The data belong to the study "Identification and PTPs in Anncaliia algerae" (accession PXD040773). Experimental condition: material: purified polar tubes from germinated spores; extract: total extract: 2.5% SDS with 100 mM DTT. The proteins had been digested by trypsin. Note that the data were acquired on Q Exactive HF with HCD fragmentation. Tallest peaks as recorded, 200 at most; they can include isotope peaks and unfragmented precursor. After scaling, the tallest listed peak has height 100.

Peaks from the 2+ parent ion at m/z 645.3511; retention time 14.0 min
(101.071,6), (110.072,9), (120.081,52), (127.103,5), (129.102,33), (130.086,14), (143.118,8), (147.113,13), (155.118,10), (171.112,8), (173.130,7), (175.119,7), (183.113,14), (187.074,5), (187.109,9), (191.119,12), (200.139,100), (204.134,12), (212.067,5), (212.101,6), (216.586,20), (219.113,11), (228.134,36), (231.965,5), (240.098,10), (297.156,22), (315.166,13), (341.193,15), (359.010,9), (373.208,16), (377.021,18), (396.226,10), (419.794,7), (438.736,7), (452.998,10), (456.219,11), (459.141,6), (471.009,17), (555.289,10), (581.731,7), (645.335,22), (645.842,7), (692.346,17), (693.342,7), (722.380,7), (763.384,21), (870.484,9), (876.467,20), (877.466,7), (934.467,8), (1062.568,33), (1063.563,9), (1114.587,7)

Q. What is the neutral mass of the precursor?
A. 1288.688 Da, which is the difference m/z − 1.00728 multiplied by 2.

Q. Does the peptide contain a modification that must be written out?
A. No modifications to list.

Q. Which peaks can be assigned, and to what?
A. 200.139 is a(2); 228.134 is b(2); 129.102 is y(1)-H2O; 1062.568 is y(10); 297.156 is b(3)-H2O; 763.384 is y(7); 876.467 is y(8); 692.346 is y(6); 341.193 is y(3); 130.086 is y(1)-NH3; 147.113 is y(1); 315.166 is b(3); 204.134 is y(2); 456.219 is y(4); 396.226 is b(4)-H2O; 555.289 is y(5); 1063.563 is y(10) isotope; 187.109 is y(2)-NH3; 110.072 is immonium H; 877.466 is y(8) isotope; 438.736 is y(8) 2+

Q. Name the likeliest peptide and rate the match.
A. NISVIAHVDHGK, 99%

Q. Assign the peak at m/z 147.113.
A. m/z 147.113 is y(1): the last residue (K), charge 1+.

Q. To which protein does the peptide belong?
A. Elongation factor 2 (H312_02739, A0A059EXU3), residues 21 to 32.

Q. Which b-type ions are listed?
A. b2 and b3.

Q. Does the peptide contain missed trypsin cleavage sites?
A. The peptide contains none.